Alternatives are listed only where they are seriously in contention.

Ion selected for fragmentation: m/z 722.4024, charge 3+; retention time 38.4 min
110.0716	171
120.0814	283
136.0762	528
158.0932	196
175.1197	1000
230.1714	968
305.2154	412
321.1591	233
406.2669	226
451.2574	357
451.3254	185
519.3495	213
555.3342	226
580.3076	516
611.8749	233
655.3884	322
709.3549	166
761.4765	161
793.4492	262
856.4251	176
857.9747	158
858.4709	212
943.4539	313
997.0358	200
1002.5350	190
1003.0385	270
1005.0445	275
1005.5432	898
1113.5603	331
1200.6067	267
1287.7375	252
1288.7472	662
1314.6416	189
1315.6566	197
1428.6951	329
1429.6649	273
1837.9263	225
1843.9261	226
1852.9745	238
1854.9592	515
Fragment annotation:
m/z 175.1197: y1
m/z 580.3076: y4
m/z 709.3549: y5
m/z 856.4251: y6
m/z 943.4539: y7
m/z 1113.5603: y9
m/z 1200.6067: y10
m/z 1314.6416: y11
m/z 1428.6951: y12
m/z 555.3342: b5++
m/z 611.8749: b6++
m/z 655.3884: b7++
m/z 793.4492: b9++
m/z 857.9747: b10++
m/z 158.0932: y1-NH3
m/z 321.1591: y2-NH3
m/z 120.0814: immonium F
m/z 136.0762: immonium Y
m/z 305.2154: cleaved tag
m/z 858.4709: b10++ M+1
Proposed sequence: (+304.21)-K(+304.21)NNSGLSFEELYR
ID confidence: confident, 99%
Chemical formula: C84[13C]14H155N21[15N]4O29; Monoisotopic mass: 2164.1774 Da; Matched intensity: 49%; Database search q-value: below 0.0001; Order not fixed by the main ion series: L11-Y12

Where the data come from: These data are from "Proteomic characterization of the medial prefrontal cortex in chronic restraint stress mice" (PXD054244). Sample source (organism): Mus musculus. Sample details: material: medial prefrontal cortex. The proteins underwent trypsin digestion. Acquired on Orbitrap Fusion Lumos.